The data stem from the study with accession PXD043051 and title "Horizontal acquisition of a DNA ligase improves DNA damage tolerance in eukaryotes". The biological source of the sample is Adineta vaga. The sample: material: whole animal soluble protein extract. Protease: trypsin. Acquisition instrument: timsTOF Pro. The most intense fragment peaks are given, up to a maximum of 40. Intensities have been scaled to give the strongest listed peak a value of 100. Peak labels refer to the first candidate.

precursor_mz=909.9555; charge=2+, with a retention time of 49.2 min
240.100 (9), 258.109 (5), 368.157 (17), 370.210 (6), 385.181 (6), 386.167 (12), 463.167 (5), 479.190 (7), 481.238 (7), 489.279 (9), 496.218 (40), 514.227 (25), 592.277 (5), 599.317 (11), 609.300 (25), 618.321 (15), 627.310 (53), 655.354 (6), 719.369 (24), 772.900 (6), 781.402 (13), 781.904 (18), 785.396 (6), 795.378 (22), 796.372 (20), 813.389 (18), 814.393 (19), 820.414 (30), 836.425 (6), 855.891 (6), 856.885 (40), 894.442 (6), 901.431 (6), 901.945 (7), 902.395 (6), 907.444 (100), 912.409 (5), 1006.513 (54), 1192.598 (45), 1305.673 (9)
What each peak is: b2-H2O at 240.10, b2 at 258.11, b3-H2O at 368.16, internal QQL at 370.21, internal QQQ at 385.18, b3 at 386.17, y4 at 489.28, b4-H2O at 496.22, b4 at 514.23, a5 at 599.32, b5-H2O at 609.30, y5 at 618.32, b5 at 627.31, y6 at 719.37, y13^2 at 781.40, y13^2+i at 781.90, a6 at 785.40, b6-H2O at 795.38, b6 at 813.39, y7 at 820.41, y14-H2O^2 at 836.43, b7-H2O at 894.44, precursor-NH3^2 at 901.43, y8 at 907.44, y9 at 1006.51, y10 at 1192.60, y11 at 1305.67
Peptide: EQQQLWVSTTESNIR
Match probability: 99%
PTMs: none
Elemental formula: C77H123N23O28
Calculated monoisotopic mass: 1817.8908 Da
Intensity explained: 81%
Residues the ladder does not order: E1-Q2, S12-R15